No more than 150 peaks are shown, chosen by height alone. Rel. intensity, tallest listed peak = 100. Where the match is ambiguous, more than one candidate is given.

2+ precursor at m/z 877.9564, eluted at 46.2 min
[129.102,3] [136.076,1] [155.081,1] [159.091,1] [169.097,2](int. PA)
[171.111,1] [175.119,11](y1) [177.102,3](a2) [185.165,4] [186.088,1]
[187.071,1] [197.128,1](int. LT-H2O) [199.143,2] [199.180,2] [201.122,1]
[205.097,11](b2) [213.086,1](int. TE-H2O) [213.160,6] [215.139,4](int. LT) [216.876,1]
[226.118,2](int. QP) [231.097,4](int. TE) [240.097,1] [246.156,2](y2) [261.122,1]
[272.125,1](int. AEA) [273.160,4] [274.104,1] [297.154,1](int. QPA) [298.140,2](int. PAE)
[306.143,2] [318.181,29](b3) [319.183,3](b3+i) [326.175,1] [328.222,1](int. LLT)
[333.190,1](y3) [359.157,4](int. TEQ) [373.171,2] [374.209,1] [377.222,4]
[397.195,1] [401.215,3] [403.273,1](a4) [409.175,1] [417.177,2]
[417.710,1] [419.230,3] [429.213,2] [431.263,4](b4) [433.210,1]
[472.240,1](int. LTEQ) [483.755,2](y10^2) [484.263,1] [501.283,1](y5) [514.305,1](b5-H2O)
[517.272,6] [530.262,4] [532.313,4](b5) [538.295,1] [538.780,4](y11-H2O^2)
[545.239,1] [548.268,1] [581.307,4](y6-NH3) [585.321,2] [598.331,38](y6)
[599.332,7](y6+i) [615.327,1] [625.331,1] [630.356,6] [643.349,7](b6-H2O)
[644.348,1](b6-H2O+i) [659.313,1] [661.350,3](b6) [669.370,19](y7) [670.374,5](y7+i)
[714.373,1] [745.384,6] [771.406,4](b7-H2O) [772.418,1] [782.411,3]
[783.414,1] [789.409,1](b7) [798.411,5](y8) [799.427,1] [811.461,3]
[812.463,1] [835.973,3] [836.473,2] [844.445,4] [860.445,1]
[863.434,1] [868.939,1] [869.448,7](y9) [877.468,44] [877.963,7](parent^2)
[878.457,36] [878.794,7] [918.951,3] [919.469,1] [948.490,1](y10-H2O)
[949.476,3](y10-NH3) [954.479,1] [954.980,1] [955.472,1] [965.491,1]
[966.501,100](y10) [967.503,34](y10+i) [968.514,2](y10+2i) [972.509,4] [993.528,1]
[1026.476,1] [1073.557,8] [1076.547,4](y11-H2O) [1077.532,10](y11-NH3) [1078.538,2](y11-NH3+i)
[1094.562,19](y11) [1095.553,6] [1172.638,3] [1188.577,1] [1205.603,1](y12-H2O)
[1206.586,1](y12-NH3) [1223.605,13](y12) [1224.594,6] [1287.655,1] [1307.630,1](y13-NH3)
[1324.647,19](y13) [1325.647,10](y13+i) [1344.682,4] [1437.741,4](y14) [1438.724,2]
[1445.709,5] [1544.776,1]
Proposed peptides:
1) GFLLTEQPAEAPPASAR 99%
Modified residues: none | Theoretical neutral mass: 1753.8999 Da | Error: -0.9 ppm | Backbone bonds with an ion: 14 of 16 | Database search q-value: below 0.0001 | Measured neutral mass: 1753.898 Da

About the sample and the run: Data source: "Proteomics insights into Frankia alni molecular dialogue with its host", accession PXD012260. Material from Frankia alni ACN14a was analysed. The sample: strain: ACN14a. The peptides come from proteins digested with trypsin. Instrument: Q Exactive.